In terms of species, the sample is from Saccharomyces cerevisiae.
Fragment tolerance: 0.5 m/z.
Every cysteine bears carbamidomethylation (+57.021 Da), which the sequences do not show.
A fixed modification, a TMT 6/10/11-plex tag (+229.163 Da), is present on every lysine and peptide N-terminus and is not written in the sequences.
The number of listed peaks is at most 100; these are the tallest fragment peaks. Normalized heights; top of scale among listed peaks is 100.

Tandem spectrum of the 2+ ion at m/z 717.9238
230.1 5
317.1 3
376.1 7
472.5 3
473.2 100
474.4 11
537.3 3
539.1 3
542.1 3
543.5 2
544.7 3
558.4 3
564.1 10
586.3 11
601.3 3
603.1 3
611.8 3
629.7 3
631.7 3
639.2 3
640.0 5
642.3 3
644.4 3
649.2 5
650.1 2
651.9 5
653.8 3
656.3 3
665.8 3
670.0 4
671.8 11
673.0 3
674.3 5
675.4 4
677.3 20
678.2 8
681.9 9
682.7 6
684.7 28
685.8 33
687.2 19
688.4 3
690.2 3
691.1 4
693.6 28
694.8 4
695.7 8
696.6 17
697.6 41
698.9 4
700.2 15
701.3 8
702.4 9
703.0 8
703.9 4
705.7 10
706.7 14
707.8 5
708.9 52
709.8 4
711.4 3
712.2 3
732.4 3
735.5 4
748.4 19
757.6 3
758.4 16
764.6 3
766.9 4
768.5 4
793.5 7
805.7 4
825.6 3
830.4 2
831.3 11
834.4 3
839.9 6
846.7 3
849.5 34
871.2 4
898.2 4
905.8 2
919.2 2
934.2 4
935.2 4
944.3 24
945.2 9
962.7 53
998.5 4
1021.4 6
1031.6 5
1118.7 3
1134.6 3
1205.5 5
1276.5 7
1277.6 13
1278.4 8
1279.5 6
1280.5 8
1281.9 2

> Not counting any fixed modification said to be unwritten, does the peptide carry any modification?
No modification to report.

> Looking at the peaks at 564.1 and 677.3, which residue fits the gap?
Gap: 113.2 | Match: leucine or isoleucine (L/I) | Residue mass: 113.1

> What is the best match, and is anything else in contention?
SSCLATIPK (very strong, 99%)

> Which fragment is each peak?
473.2 is y2; 962.7 is b7; 708.9 is precursor-H2O²⁺; 849.5 is b6; 944.3 is b7-H2O; 677.3 is b4; 687.2 is y4; 748.4 is b5; 758.4 is y5; 831.3 is b6-H2O; 586.3 is y3; 564.1 is b3; 945.2 is b7-H2O+i; 678.2 is b4+i; 688.4 is y4+i; 317.1 is b1; 1118.7 is y8

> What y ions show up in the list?
y2, y3, y4, y5 and y8.